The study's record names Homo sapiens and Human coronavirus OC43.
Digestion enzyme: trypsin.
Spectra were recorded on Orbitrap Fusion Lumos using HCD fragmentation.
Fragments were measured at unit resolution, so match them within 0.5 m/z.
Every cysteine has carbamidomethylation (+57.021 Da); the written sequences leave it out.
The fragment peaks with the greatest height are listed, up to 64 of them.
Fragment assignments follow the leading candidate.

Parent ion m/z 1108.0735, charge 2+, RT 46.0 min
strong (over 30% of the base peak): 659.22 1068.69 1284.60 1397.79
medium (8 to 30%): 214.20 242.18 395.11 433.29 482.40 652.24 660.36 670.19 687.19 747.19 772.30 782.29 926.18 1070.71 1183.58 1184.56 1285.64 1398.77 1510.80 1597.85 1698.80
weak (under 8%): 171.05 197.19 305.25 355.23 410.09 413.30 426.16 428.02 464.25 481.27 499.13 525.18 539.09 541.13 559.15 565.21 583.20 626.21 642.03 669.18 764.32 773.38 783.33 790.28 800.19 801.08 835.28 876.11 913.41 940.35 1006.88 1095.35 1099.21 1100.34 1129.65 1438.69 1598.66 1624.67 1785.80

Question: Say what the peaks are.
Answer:
  659.22 y6
  1068.69 y10
  1397.79 y13
  1284.60 y12
  772.30 y7
  1183.58 y11
  660.36 y6 iso1
  1398.77 y13 iso1
  1597.85 y15
  1184.56 y11 iso1
  214.20 a2
  687.19 b7-H2O
  242.18 b2
  1510.80 y14
  1698.80 y16
  1285.64 y12 iso1
  433.29 y4
  747.19 y14-H2O^2+
  413.30 b4-NH3
  305.25 y3
  1099.21 precursor-H2O^2+
  1598.66 y15 iso1
  1129.65 b11-H2O
  499.13 b5-H2O
  1785.80 y17
  773.38 y7 iso1
  913.41 b9-H2O

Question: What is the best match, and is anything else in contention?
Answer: {"QLSTSTSILTDPAQLPEQASK": 0.99}

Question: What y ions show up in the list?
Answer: y3, y4, y6, y7, y10, y11, y12, y13, y14, y15, y16 and y17.

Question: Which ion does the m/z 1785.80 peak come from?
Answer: That's y17 at m/z 1785.80, in other words the last 17 residues (STSILTDPAQLPEQASK), charge 1+.